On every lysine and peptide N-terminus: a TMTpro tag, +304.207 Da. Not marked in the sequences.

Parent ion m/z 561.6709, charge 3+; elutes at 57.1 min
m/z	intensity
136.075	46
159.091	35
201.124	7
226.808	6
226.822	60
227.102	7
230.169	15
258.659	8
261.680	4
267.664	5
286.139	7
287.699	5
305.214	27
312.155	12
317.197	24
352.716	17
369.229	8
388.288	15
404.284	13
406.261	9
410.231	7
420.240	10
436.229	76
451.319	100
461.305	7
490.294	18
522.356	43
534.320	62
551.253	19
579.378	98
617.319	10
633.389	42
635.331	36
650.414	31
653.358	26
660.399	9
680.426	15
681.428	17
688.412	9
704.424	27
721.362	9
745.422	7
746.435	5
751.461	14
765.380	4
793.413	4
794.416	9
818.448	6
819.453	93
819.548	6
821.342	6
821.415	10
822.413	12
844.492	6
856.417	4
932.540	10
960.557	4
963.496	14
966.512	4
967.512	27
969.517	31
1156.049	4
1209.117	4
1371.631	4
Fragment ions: {"451.319": "y(1)", "522.356": "y(2)", "261.680": "y(2)++", "579.378": "y(3)", "650.414": "y(4)", "751.461": "y(5)", "490.294": "y(7)++", "406.261": "b(1)", "534.320": "b(2)", "633.389": "b(3)", "704.424": "b(4)", "819.453": "b(5)", "932.540": "b(6)", "317.197": "y(4)-NH3++", "286.139": "int. VAD", "305.214": "whole tag"}
Candidate: TQVADLTAGAK
Estimated confidence: 0.99
Molecular formula: C61[13C]14H129N15[15N]4O23 | Calculated mass: 1681.9860 Da | Precursor mass error: +2.9 ppm | Explained intensity: 47% | Bonds covered: 10 of 10 | Protein: N-methylhydantoinase B (hyuB, Q6MP11) | Location: 147-157 | Stretches of unproven order: none

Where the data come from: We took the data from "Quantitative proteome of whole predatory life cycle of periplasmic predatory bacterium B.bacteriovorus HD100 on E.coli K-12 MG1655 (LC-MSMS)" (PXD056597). Species sampled: Bdellovibrio bacteriovorus HD100. The peptides come from proteins digested with trypsin. The peptides were measured on Orbitrap Fusion Lumos.